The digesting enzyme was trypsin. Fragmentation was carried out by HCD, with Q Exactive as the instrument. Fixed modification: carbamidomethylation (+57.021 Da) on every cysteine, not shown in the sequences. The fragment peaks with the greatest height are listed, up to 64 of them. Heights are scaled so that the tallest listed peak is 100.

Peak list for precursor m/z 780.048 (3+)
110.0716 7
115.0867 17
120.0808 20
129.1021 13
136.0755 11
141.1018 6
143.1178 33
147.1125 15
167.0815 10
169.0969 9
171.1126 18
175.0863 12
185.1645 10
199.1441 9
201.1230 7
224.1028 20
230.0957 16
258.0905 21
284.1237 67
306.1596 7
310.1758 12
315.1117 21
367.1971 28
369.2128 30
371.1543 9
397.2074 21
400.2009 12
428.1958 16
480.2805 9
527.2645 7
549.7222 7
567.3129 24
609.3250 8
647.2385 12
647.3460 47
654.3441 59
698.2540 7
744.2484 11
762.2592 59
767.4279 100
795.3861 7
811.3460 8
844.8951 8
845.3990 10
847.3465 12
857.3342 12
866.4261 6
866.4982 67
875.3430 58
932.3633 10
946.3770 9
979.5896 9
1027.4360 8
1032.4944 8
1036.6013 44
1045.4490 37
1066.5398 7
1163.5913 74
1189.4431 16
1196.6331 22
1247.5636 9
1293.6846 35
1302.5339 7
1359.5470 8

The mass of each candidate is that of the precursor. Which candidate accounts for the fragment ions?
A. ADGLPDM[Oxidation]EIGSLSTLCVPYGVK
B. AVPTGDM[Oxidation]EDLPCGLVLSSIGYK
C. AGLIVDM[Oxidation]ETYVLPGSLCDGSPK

Choose B, AVPTGDM[Oxidation]EDLPCGLVLSSIGYK.

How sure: high
Identified fragments:
ion	m/z
y1-H2O	129.1021
imm. Y	136.0755
a2	143.1178
y1	147.1125
b2	171.1126
int LS	201.1230
int PC-CO	230.0957
int PC	258.0905
y2	310.1758
int PCG	315.1117
y3	367.1971
b4	369.2128
int PTGD	371.1543
int LPCG	428.1958
y4	480.2805
int PCGLV	527.2645
y5	567.3129
y12²⁺	647.3460
y6	654.3441
y7	767.4279
y8	866.4982
b9	932.3633
y9	979.5896
b10-H2O	1027.4360
y10	1036.6013
b10	1045.4490
y11	1196.6331
y12	1293.6846
b12	1302.5339
b13	1359.5470